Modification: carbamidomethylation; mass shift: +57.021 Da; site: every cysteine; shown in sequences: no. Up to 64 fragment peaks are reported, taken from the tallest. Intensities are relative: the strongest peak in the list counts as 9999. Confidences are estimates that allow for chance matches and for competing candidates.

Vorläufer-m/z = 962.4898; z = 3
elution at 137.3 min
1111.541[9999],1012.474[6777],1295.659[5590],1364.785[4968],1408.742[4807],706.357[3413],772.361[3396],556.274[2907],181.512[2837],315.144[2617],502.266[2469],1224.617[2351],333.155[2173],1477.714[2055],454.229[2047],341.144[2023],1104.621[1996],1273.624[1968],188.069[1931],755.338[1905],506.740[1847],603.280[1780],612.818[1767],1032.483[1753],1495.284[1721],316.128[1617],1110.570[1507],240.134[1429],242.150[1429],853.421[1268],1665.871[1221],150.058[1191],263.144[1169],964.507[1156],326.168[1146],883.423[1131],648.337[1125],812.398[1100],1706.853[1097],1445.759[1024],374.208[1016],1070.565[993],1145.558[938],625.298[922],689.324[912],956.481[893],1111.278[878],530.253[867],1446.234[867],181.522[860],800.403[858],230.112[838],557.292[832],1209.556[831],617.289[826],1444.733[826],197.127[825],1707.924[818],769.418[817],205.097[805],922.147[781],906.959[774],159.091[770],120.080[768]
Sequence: SVHPYEVAEVIALPVEQGNFPYLQW [probable, 90%]
Calculated mass: 2884.4436 Da
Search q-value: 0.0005
Peptide ends: one end was not made by the enzyme
Assignments: 205.10 y1 +W; 333.16 y2 +Q; 706.36 y5 +PYL; 853.42 y6 +F; 1477.71 y12; 812.40 b7; 883.42 b8 +A; 1012.47 b9 +E; 506.74 b9^2; 1111.54 b10 +V; 556.27 b10^2; 1224.62 b11 +I; 612.82 b11^2; 1295.66 b12 +A; 648.34 b12^2; 1408.74 b13 +L; 315.14 y2-H2O; 316.13 y2-NH3; 689.32 y5-NH3; 956.48 parent-H2O^3; 197.13 PV internal; 242.15 LQ internal; 326.17 PVE internal; 374.21 PYL internal; 454.23 PVEQ internal; 502.27 PYLQ internal; 625.30 PVEQGN internal; 120.08 imm. F; 159.09 imm. W

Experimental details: Sample origin: Homo sapiens. Recorded for this sample: strain: HEK293T; material: cells; genotype: overexpression of FLAG-tagged LARS; extract: anti-FLAG affinity purification, in-gel digest of LARS band. The proteins had been digested by trypsin. Recorded on Orbitrap Eclipse.